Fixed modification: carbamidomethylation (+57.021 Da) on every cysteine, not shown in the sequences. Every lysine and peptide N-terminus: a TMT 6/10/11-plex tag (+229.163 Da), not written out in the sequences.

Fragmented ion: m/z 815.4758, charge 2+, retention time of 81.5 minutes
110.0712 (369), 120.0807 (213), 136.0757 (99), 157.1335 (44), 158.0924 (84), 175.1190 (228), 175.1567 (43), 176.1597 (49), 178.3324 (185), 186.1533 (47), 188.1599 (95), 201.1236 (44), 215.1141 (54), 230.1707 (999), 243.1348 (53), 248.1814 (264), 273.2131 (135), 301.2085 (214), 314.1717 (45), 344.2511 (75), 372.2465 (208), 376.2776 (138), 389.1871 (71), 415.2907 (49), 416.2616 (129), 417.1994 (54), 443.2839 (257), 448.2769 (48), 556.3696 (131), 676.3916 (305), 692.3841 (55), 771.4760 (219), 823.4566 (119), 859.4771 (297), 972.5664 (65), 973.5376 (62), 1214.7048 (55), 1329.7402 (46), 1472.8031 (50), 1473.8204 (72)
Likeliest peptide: AAAITSDILEALGR (99%)
PTMs: only the fixed ones | Molecular formula: C68[13C]4H125N18[15N]O23 | Precursor mass error: +4.3 ppm | Cleavages seen: 9 of 13 | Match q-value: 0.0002 | Protein match: Periostin (POSTN, Q15063) | Position in protein: 252-265 | Residues the ladder does not order: S6-D7, L9-E10, A11-G13
Annotated peaks:
158.0924 → y1-NH3
175.1190 → y1
215.1141 → y2-NH3
230.1707 → cleaved tag
243.1348 → int. LE
273.2131 → a1
301.2085 → b1
314.1717 → int. LEA
344.2511 → a2
372.2465 → b2
415.2907 → a3
416.2616 → y4
417.1994 → int. ITSD
443.2839 → b3
556.3696 → b4
771.4760 → y7
859.4771 → b7
972.5664 → b8
973.5376 → y9
1329.7402 → y13

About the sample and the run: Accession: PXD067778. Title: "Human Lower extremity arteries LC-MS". The origin of the sample is Homo sapiens. Sample conditions: material: lower extremity artery. Peptides were produced with trypsin as the protease. The peptide ions were fragmented by HCD; the mass spectrometer was TripleTOF 5600.